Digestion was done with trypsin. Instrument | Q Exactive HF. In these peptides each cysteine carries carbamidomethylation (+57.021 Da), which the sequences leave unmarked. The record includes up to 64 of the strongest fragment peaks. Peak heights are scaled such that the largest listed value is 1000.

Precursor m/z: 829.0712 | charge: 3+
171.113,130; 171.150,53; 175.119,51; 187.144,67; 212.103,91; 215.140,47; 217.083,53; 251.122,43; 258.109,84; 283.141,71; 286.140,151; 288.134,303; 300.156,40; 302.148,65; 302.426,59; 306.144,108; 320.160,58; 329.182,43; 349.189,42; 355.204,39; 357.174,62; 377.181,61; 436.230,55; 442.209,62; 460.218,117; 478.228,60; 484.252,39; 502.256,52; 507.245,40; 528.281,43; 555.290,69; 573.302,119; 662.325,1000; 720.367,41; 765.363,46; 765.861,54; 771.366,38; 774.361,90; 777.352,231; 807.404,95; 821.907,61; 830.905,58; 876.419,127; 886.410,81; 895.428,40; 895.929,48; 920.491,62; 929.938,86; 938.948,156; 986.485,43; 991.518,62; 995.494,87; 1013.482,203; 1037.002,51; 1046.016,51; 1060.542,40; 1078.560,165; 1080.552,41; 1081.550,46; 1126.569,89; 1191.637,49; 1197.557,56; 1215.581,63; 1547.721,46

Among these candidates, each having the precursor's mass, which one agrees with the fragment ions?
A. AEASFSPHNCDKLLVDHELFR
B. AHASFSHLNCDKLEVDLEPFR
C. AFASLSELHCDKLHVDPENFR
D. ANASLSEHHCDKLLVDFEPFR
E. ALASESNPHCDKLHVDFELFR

Choice C, AFASLSELHCDKLHVDPENFR. For the b and y ions, the match counts are 1 for A, 2 for B, 11 for C, 2 for D and 1 for E.

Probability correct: 95%
Ions assigned: 175.119 y1; 283.141 y4++; 288.134 FAS-H2O internal; 306.144 FAS internal; 349.189 a4; 377.181 b4; 436.230 y3; 507.245 y8++; 662.325 y5; 765.363 y12++; 765.861 y12++ M+1; 777.352 y6; 876.419 y7; 1013.482 y8; 1046.016 y17-H2O++; 1126.569 y9